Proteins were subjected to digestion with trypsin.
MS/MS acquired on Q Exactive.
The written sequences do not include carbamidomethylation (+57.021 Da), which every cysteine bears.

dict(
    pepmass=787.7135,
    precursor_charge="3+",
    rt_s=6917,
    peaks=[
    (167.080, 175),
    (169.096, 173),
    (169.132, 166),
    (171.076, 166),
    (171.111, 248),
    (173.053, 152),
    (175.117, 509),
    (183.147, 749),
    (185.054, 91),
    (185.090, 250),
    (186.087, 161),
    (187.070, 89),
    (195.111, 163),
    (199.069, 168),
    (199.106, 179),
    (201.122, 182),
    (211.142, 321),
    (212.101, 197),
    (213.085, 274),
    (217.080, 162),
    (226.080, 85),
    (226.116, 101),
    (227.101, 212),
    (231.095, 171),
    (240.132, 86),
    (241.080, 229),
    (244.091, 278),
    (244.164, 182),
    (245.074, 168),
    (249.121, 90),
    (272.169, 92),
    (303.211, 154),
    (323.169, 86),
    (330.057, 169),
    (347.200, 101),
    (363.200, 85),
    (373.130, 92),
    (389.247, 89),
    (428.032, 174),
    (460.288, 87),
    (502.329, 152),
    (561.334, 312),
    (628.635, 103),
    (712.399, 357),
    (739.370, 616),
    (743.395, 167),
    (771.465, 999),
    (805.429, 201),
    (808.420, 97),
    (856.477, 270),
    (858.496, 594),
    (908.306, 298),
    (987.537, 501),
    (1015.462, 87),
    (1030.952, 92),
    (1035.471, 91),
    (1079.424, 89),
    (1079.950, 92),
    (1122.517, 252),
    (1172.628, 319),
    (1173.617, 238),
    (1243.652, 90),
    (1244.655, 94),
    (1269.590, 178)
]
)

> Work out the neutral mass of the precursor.
2360.119 Da, found by subtracting 1.00728 from the m/z and multiplying the difference by 3.

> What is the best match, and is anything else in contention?
1. ENYEDQEPLAGQESPITLATR 99%

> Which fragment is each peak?
175.117 is y1, 347.200 is y3, 460.288 is y4, 561.334 is y5, 771.465 is y7, 858.496 is y8, 987.537 is y9, 1243.652 is y12, 244.091 is b2, 226.080 is b2-H2O, 373.130 is internal-EDQ, 1244.655 is y12+i

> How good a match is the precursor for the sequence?
The expected m/z is 787.7117, making the error +2.3 ppm.

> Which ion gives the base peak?
For m/z 771.465, the assignment is y7: the last 7 residues (PITLATR), charge 1+.